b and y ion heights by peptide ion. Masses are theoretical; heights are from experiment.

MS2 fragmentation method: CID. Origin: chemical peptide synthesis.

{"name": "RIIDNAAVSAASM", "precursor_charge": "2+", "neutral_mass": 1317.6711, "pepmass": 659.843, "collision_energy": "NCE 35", "mz_values": [237.090,308.127,377.714,379.165,383.277,427.248,466.197,470.764,506.283,541.801,565.265,585.317,612.346,636.302,683.383,707.339,754.421,821.382,853.489,936.409,940.521,1011.558,1049.493,1082.595,1169.627], "intensity_values": [12,8,1,4,3,8,42,6,21,94,11,73,3,5,8,1,20,2,100,3,19,25,1,45,3], "ann": ["y2","y3","b7 2+","y4","b3","b8 2+","y5","b9 2+","b10 2+","b11 2+","y6","b12 2+","b5","y7","b6","y8","b7","y9","b8","y10","b9","b10","y11","b11","b12"]}

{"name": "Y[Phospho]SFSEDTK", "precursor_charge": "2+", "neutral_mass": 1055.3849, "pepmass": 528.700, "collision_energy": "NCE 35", "mz_values": [246.619,248.160,331.069,363.187,363.669,407.185,478.137,492.230,565.169,579.262,694.212,726.330,809.239,813.362,910.287], "intensity_values": [1,17,39,25,5,3,12,30,12,95,7,100,19,13,13], "ann": ["y4 2+","y2","b2","y3","y6 2+","y7 2+","b3","y4","b4","y5","b5","y6","b6","y7","b7"]}

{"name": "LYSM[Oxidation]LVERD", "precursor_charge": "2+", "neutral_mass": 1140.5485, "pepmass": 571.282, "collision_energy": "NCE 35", "mz_values": [277.155,290.146,364.187,389.692,419.188,433.208,504.763,511.222,514.740,518.257,624.306,631.341,723.375,778.376,852.417,865.408,1028.472], "intensity_values": [22,19,5,1,39,17,56,6,12,35,10,22,16,10,9,100,5], "ann": ["b2","y2","b3","y6 2+","y3","y7 2+","b8 2+","b4","y8 2+","y4","b5","y5","b6","y6","b7","y7","y8"]}

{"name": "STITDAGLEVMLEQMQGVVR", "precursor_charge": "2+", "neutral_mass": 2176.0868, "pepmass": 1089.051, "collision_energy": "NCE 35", "mz_values": [373.256,403.219,430.277,518.246,558.336,589.283,646.304,689.376,709.860,759.388,817.435,830.431,887.945,888.431,938.469,946.477,987.499,995.011,1045.535,1059.562,1118.540,1190.602,1231.624,1289.670,1360.667,1418.713,1488.725,1531.797,1588.819,1619.766,1659.856,1747.824,1774.883,1804.846,1875.930,1903.914], "intensity_values": [5,1,36,2,32,3,3,44,1,11,72,2,2,14,6,97,26,1,4,72,15,100,20,63,20,52,16,11,25,18,10,31,3,7,2,18], "ann": ["y3","b4","y4","b5","y5","b6","b7","y6","y12 2+","b8","y7","y15 2+","y16 2+","b9","y17 2+","y8","b10","y18 2+","y19 2+","y9","b11","y10","b12","y11","b13","y12","b14","y13","y14","b15","y15","b16","y16","b17","y17","b18"]}

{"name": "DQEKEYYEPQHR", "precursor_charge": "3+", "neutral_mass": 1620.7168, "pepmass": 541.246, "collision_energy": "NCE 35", "mz_values": [175.119,244.093,269.148,312.178,315.640,333.670,373.135,397.172,415.201,440.236,478.703,496.733,501.230,537.289,561.254,625.302,630.273,666.332,689.823,724.310,793.336,829.395,956.400,992.458,1085.442,1121.501], "intensity_values": [17,14,84,18,3,3,10,7,7,23,10,100,4,87,6,28,16,32,70,9,49,9,32,1,26,1], "ann": ["y1","b2","y4 2+","y2","b5 2+","y5 2+","b3","b6 2+","y6 2+","y3","b7 2+","y7 2+","b4","y4","y8 2+","y9 2+","b5","y5","y10 2+","b11 2+","b6","y6","b7","y7","b8","y8"]}

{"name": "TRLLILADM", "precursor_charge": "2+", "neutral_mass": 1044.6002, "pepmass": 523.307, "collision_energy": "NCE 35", "mz_values": [150.058,258.156,265.085,336.122,355.750,371.240,391.268,449.206,484.324,562.291,597.408,675.375,710.492,781.529,788.459,896.556], "intensity_values": [5,4,54,23,4,2,10,100,21,15,88,1,61,78,6,44], "ann": ["y1","b2","y2","y3","b6 2+","b3","b7 2+","y4","b4","y5","b5","y6","b6","b7","y7","b8"]}

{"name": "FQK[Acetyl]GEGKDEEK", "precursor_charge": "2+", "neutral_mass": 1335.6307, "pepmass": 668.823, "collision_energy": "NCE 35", "mz_values": [276.155,405.198,446.240,503.261,520.225,531.249,595.288,595.770,632.304,648.320,689.325,705.341,817.420,834.384,891.405,932.447,1061.511,1189.570,1190.532], "intensity_values": [27,7,31,3,14,41,8,2,8,3,2,26,6,7,67,24,100,1,18], "ann": ["y2","y3","b3","b4","y4","b9 2+","y10 2+","b10 2+","b5","y5","b6","y6","b7","y7","y8","b8","y9","y10","b10"]}

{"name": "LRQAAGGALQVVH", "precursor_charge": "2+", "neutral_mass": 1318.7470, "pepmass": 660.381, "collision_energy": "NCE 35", "mz_values": [255.145,270.192,327.688,354.214,363.206,398.251,419.748,469.288,482.272,483.778,525.788,533.312,540.325,582.846,595.356,597.347,603.839,654.368,723.415,725.405,780.436,838.489,851.473,922.510,966.548,1050.569,1065.616,1164.685], "intensity_values": [12,3,1,5,1,2,7,5,4,24,3,34,7,6,5,3,2,2,1,10,5,14,3,2,23,2,44,100], "ann": ["y2","b2","b7 2+","y3","b8 2+","b3","b9 2+","b4","y4","b10 2+","y11 2+","b11 2+","b5","b12 2+","y5","b6","y12 2+","b7","y7","b8","y8","b9","y9","y10","b10","y11","b11","b12"]}

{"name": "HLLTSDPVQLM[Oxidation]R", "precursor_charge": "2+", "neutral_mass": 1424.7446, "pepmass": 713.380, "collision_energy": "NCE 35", "mz_values": [251.150,322.154,364.234,435.238,465.282,531.766,552.314,563.297,644.850,667.341,759.418,863.462,874.445,961.477,991.521,1062.525,1104.605,1175.609,1251.640,1288.693], "intensity_values": [42,2,11,4,7,2,6,6,6,70,93,5,18,25,6,51,4,100,4,6], "ann": ["b2","y2","b3","y3","b4","y9 2+","b5","y4","y11 2+","b6","y6","b8","y7","y8","b9","y9","b10","y10","b11","y11"]}

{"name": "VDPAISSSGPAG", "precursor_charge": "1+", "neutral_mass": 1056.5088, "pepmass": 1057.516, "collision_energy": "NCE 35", "mz_values": [388.183,475.215,496.277,562.247,583.309,670.341,675.331,757.373,814.394,843.421,911.447,958.448,982.484], "intensity_values": [2,6,6,28,10,16,15,43,79,100,3,2,69], "ann": ["y5","y6","b5","y7","b6","b7","y8","b8","b9","y10","b10","y11","b11"]}

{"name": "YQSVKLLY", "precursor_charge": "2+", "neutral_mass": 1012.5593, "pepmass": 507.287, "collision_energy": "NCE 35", "mz_values": [182.081,268.676,292.129,295.165,303.666,318.210,360.208,361.726,379.161,408.249,416.750,425.755,478.230,536.344,606.325,635.413,719.409,722.445,832.493,850.503], "intensity_values": [79,4,52,79,2,1,9,4,11,20,73,52,8,7,5,13,16,100,88,3], "ann": ["y1","y4 2+","b2","y2","b5 2+","y5 2+","b6 2+","y6 2+","b3","y3","b7 2+","y7 2+","b4","y4","b5","y5","b6","y6","b7","y7"]}